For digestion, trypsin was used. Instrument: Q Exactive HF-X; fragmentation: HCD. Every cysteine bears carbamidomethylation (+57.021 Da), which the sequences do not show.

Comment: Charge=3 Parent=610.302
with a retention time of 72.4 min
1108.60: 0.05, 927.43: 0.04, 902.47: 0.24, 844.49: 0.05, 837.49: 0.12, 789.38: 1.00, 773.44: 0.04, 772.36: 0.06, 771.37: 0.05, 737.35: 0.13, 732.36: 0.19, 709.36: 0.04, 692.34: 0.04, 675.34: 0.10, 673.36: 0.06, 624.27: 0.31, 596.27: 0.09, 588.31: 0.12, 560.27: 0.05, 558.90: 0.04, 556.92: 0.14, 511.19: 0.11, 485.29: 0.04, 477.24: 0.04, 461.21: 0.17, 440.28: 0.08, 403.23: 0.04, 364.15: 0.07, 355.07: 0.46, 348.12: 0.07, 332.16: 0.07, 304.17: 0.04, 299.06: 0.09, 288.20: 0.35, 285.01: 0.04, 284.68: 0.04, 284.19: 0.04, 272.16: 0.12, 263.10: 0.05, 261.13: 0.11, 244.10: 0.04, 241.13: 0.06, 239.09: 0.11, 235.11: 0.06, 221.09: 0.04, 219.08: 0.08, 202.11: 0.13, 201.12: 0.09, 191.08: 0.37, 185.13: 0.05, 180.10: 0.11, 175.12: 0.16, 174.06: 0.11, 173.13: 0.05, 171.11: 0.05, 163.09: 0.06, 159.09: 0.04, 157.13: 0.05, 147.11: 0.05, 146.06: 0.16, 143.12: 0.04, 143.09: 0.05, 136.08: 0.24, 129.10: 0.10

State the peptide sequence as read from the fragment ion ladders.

Charge 3+ and m/z 610.302 put the neutral mass of the precursor at 1827.884 Da.

Reading from the C-terminal end, the y series starts at water plus a proton (19.018):
y1 175.12: +156.10 = R
y2 288.20: +113.08 = L/I
y3 403.23: +115.03 = D
y5 588.31: +185.08 = possibly A + N, or G + Q
y6 675.34: +87.03 = S
y7 732.36: +57.02 = G
y8 789.38: +57.02 = G
y9 902.47: +113.09 = L/I
From the final y ion to the whole peptide (MH+): 926.42 = an unassigned stretch

Series: b; read from: N-terminus; start: a proton (1.007):
b2 261.13: +260.12 = possibly L/I + M(+15.99), or P + Y
b3 332.16: +71.03 = A
b4 461.21: +129.05 = E
b5 624.27: +163.06 = Y
b6 737.35: +113.08 = L/I
b7 927.43: +190.08 = W(+3.99)

That gives <gap 260.12>AEYLW[+3.9949]LGGS<gap 185.08>DLR; these steps do not settle the rest. L is written for L/I.

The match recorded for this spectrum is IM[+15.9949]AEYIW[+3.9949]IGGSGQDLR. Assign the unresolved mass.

260.12 = IM[+15.9949] (calculated 260.119)
185.08 = GQ (calculated 185.080)
The peptide's calculated mass is 1827.883 Da.

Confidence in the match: 0.90
Peak annotations: {"789.38": "y8", "288.20": "y2", "624.27": "b5", "136.08": "Y immonium", "902.47": "y9", "732.36": "y7", "461.21": "b4", "175.12": "y1", "737.35": "b6", "588.31": "y5", "261.13": "b2", "511.19": "internal-M[+15.9949]AEY", "675.34": "y6", "596.27": "a5", "219.08": "internal-M[+15.9949]A", "364.15": "internal-AEY", "348.12": "internal-M[+15.9949]AE", "332.16": "b3", "673.36": "b6-CH4SO", "772.36": "y8-NH3", "171.11": "internal-IG", "143.12": "internal-IG-CO", "927.43": "b7", "477.24": "internal-AEYI", "709.36": "a6", "304.17": "a3", "159.09": "W immonium", "403.23": "y3"}